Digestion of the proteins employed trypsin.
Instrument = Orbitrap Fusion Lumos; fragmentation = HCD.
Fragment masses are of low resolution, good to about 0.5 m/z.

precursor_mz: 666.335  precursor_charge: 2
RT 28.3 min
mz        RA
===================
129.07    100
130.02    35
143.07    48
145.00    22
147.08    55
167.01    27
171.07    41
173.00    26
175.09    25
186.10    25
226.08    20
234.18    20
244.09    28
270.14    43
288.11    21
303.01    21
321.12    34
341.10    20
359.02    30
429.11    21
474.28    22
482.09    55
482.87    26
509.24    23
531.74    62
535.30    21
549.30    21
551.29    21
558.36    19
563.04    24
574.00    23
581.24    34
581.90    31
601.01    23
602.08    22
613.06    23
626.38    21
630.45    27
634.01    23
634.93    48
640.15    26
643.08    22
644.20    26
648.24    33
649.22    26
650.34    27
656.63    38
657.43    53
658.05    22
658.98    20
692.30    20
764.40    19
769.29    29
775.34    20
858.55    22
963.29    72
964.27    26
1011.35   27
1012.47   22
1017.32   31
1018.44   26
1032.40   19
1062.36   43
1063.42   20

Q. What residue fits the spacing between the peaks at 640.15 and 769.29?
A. A residue mass of 129.04, that of glutamate (E), matches the observed gap of 129.14.

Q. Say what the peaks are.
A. y1 (147.08), y2 (234.18), y3 (321.12), y6 (640.15), y7 (769.29), y8 (963.29), y8(2+) (482.09), y9 (1062.36), y9(2+) (531.74), y10(2+) (581.24), b2 (171.07), b3 (270.14), b6 (692.30), b9 (1011.35), y1-18 (129.07), a2 (143.07), a5 (535.30), parent-18(2+) (657.43), y8 13C (964.27), b9 13C (1012.47), y9 13C (1063.42)

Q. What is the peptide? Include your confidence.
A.
  AVVVH[+57.0215]EFGDSSK, probability 90%

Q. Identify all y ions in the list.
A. y1, y2, y3, y6, y7, y8, y9 and y10.